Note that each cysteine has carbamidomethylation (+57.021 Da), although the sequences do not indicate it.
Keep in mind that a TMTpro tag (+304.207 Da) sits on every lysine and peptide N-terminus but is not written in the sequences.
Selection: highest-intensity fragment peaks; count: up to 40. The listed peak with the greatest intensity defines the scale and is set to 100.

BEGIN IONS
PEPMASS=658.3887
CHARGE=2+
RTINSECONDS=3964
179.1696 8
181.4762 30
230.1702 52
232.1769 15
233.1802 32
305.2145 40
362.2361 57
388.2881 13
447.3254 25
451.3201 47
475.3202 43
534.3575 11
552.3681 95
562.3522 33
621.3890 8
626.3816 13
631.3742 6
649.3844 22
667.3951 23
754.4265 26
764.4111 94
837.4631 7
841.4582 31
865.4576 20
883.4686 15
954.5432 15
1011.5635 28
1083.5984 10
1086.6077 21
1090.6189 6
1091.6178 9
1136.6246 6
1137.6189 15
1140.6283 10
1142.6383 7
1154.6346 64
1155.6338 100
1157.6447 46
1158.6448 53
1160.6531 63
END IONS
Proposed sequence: GLSSDTK
Confidence in the match: high, 90%
Next best: none found
PTMs: only the fixed ones
Bonds covered: 6 of 6
Precursor neutral mass: 1314.763 Da
Stretches of unproven order: none
Peak annotations:
intact tag: 305.2145
b1: 362.2361
a2: 447.3254
y1: 451.3201
b2: 475.3202
a3: 534.3575
y2: 552.3681
b3: 562.3522
a4: 621.3890
b4-H2O: 631.3742
b4: 649.3844
y3: 667.3951
y4: 754.4265
b5: 764.4111
a6: 837.4631
y5: 841.4582
b6: 865.4576
y6: 954.5432

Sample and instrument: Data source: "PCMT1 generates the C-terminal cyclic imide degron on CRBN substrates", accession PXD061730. The study's record names Homo sapiens and Mus musculus. The study tests whether the enzyme PCMT1 forms the C-terminal cyclic imide degron recognised by cereblon (CRBN), and how PCMT1 and CRBN regulate substrates such as GLUL and PPA1. The deposited runs are high-pH fractions of one TMT-multiplexed proteome of hippocampus from wild-type and Crbn knockout mice, with 4 mice per genotype. The proteins were cleaved with trypsin. Instrument = Orbitrap Eclipse; fragmentation = HCD.